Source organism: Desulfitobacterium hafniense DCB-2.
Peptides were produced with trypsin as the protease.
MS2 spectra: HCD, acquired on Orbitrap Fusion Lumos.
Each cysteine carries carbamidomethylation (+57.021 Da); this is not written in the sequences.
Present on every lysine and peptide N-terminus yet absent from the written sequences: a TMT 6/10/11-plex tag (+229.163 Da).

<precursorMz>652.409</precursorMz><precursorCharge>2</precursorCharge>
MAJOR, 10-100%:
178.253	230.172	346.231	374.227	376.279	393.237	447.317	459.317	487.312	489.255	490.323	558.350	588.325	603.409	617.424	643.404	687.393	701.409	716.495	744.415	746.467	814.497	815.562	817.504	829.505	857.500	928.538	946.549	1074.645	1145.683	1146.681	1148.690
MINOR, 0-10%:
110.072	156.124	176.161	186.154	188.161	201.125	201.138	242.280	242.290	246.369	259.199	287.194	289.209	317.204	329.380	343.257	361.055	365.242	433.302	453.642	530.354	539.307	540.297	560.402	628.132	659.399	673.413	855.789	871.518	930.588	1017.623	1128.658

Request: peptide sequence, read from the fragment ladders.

At charge 2+, a precursor m/z of 652.409 gives a neutral mass of 1302.803 Da.

In the y series, reading runs from the C-terminus and begins at water plus a proton (19.018):
y1 376.279: +357.261 = K(+229.16)
y2 447.317: +71.038 = A
y3 560.402: +113.085 = L/I
y4 617.424: +57.022 = G
y5 746.467: +129.043 = E
y6 817.504: +71.037 = A
y7 930.588: +113.084 = L/I
y8 1017.623: +87.035 = S
What is left from the last y ion to MH+: 286.19 = G with the terminal +229.16

b ions, from the N-terminus, starting at a proton (1.007):
b1 287.194: +286.187 = G with the terminal +229.16
b2 374.227: +87.033 = S
b3 487.312: +113.085 = L/I
b4 558.350: +71.038 = A
b5 687.393: +129.043 = E
b6 744.415: +57.022 = G
b7 857.500: +113.085 = L/I
b8 928.538: +71.038 = A
The whole peptide (MH+ - H2O) lies 357.26 above the last b ion, matching K(+229.16)

The assignment is GSLAEGIAK, and calculation gives its mass as 1302.791 Da. Note that the steps do not separate L from I.

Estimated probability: 0.99
Interpreted peaks: 230.17 [intact tag], 259.20 [a1], 287.19 [b1], 346.23 [a2], 374.23 [b2], 376.28 [y1], 447.32 [y2], 459.32 [a3], 487.31 [b3], 530.35 [a4], 558.35 [b4], 560.40 [y3], 617.42 [y4], 643.40 [precursor-H2O 2+], 659.40 [a5], 687.39 [b5], 744.42 [b6], 746.47 [y5], 817.50 [y6], 829.51 [a7], 857.50 [b7], 928.54 [b8], 930.59 [y7], 1017.62 [y8]